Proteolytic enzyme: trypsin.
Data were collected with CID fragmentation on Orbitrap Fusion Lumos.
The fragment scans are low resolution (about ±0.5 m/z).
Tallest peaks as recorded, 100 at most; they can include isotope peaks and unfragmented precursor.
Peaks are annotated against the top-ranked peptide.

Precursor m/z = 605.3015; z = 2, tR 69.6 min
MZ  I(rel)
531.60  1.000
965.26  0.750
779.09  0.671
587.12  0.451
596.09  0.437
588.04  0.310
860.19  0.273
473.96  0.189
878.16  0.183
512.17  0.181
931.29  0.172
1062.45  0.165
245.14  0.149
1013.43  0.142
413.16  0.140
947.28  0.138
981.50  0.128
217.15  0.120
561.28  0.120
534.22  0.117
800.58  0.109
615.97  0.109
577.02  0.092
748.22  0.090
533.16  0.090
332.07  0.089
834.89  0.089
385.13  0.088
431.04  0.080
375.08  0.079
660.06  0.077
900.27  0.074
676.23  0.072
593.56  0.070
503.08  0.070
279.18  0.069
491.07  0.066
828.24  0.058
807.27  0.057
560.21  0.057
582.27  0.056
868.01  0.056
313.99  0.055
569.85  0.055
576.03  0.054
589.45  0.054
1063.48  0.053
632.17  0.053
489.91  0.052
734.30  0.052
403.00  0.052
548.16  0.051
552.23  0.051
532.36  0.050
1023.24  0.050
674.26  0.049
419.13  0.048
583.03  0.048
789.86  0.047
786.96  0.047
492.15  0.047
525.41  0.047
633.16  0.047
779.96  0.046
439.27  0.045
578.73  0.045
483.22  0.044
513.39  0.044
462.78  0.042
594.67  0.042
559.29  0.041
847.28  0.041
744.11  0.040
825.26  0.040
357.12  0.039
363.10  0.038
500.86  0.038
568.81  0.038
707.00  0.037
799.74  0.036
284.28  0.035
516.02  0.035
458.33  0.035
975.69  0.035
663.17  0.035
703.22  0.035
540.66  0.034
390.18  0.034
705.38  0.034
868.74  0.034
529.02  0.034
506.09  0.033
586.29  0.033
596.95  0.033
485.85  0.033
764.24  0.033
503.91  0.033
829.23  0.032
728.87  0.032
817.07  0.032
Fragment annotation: 375.08 y2 +C[+125.0477]K; 503.08 y3 +Q; 615.97 y4 +L; 779.09 y5 +Y; 878.16 y6 +V; 965.26 y7 +S; 1062.45 y8 +P; 531.60 y8(2+); 245.14 b2 +FP; 332.07 b3 +S; 431.04 b4 +V; 947.28 y7-H2O; 313.99 b3-H2O; 576.03 b5-H2O; 596.09 precursor-H2O(2+); 779.96 y5 iso1; 1063.48 y8 iso1
Match: FPSVYLQC[+125.0477]K
Probability: 99%
Not ruled out: n/a
Formula: C57H84N12O15S
Calculated monoisotopic mass: 1208.5900 Da
Mass error: -1.3 ppm
Explained intensity: 41%
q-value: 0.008
Source protein: Scavenger receptor cysteine-rich domain-containing protein DMBT1 (Dmbt1, Q60997)
Protein's organism: Mus musculus
Precursor neutral mass: 1208.588 Da
Residues whose order the peaks leave open: C8-K9